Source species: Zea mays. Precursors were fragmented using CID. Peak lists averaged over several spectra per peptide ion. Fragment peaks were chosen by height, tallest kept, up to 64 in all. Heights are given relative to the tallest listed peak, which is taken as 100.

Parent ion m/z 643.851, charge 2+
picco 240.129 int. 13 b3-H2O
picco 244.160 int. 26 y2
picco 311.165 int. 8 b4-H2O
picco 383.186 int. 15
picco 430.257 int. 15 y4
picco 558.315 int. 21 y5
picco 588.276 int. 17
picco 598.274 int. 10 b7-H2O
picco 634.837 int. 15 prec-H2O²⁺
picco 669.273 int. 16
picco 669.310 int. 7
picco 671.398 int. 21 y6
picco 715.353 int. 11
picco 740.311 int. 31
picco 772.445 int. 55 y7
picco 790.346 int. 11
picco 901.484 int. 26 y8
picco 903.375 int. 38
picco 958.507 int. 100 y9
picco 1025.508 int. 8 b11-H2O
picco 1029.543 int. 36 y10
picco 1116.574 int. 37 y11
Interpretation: GLSAGETLQSVPK
Posterior probability: 99%
Matched intensity: 73% | Cleavages seen: 9 of 12